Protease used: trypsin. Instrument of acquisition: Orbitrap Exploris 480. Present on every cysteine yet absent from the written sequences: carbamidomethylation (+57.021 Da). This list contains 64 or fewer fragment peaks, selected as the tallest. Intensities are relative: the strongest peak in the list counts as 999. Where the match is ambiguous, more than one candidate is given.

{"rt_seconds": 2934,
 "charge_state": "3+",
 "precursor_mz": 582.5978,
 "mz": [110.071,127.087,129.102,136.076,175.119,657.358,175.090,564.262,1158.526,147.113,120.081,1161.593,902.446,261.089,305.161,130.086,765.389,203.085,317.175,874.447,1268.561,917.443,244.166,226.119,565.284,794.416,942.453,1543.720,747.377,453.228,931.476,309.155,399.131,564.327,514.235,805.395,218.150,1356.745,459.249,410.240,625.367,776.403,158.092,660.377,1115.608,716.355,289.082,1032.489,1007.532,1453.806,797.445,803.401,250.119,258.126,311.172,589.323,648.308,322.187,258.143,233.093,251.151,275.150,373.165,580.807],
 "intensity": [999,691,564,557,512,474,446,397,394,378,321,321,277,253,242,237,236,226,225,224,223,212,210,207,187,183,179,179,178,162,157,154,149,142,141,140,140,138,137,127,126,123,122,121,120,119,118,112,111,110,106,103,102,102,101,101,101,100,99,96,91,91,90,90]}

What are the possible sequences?
  AMAWQSEHTDEELAK (confidence 99%)

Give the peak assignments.
110.07 is Imm-H, 129.10 is y1-H2O+, 130.09 is y1-NH3+, 147.11 is y1+, 175.09 is a2+, 203.09 is b2+, 218.15 is y2+, 589.32 is y5+, 805.40 is y7+, 942.45 is y8+, 1158.53 is y10+

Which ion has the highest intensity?
It is Imm-H at m/z 110.071: the immonium ion of histidine.

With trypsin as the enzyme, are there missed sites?
No site was missed.

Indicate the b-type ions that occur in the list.
b2.

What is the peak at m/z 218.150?
For m/z 218.150, the assignment is y2+: the last 2 residues (AK), charge 1+.